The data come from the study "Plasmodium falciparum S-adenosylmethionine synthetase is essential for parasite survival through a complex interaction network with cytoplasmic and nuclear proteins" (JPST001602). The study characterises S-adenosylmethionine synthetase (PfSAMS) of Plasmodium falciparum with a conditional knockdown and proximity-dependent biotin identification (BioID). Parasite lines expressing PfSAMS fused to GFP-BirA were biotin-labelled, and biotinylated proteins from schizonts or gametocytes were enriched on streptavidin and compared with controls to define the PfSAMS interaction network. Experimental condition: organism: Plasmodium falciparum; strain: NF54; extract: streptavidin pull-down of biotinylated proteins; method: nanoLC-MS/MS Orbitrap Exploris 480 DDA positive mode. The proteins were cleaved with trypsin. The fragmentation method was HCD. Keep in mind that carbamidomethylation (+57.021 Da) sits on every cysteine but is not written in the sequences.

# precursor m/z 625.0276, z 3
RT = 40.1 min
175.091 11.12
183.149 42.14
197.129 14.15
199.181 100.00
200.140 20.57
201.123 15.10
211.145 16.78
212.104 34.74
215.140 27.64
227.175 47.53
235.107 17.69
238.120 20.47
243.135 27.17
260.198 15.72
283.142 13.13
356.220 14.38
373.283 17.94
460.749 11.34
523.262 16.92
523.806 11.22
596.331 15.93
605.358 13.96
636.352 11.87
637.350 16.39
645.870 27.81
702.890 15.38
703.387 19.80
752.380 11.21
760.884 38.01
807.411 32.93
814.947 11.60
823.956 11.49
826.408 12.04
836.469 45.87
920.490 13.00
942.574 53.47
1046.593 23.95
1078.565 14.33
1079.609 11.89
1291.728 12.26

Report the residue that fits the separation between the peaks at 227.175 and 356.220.
For a gap of 129.045, the match is glutamate (E), with residue mass 129.043.

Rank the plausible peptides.
  ILEINPNHPIMIDLLK - confident

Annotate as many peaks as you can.
199.181 a2
227.175 b2
260.198 y2
356.220 b3
373.283 y3
637.350 y11-NH3^2+
645.870 y11^2+
702.890 y12^2+
703.387 y12^2+ isotope
814.947 y14-H2O^2+
823.956 y14^2+
942.574 y8

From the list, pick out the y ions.
y2, y3, y8, y11, y12 and y14.

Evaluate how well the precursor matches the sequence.
The expected m/z is 625.0254, making the error +3.6 ppm.

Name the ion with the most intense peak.
Ion: a2. m/z: 199.181. Corresponds to the first 2 residues (IL), charge 1+, minus CO.